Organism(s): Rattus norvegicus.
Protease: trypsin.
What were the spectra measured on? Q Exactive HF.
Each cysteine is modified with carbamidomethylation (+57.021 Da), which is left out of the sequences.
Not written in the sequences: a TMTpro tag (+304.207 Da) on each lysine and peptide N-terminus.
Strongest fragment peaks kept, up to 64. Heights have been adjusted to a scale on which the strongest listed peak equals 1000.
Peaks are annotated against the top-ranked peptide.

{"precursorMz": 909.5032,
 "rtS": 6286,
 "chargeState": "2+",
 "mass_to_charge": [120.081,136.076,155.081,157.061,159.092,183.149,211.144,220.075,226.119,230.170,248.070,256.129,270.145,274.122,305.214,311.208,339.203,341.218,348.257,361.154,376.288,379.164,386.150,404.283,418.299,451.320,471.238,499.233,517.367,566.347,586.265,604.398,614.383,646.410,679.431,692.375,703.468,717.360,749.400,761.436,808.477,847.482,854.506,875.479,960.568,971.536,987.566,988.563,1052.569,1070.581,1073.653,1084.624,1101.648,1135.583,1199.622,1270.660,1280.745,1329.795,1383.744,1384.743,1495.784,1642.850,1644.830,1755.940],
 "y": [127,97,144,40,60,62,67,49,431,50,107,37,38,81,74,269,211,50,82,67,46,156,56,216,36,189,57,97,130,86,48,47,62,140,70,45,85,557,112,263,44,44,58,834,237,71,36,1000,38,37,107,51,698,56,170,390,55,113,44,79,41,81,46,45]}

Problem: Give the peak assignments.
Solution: 379.164 is y3 +CSL; 717.360 is y7; 404.283 is b1 +V; 517.367 is b2 +L; 646.410 is b3 +E; 761.436 is b4 +D; 875.479 is b5 +N; 988.563 is b6 +L; 1101.648 is b7 +L; 361.154 is y3-18; 971.536 is b6-17; 1084.624 is b7-17; 376.288 is a1; 847.482 is a5; 960.568 is a6; 1073.653 is a7; 155.081 is int(PG); 183.149 is int(LP-28); 211.144 is int(LP); 220.075 is int(CS-28); 226.119 is int(PGA); 248.070 is int(CS); 274.122 is int(IC); 339.203 is int(LPGA); 341.218 is int(NLL); 499.233 is int(PGAIC); 586.265 is int(PGAICS); 305.214 is tag ion

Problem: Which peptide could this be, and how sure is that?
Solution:
- VLEDNLLPGAICSL - 99%

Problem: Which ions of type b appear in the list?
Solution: b1, b2, b3, b4, b5, b6 and b7.

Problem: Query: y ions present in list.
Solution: y3 and y7.

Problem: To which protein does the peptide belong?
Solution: Alpha-aminoadipic semialdehyde dehydrogenase (Aldh7a1, Q64057), residues 237 to 250.

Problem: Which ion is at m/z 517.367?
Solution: m/z: 517.367 | Ion: b2 | Description: the first 2 residues (VL), charge 1+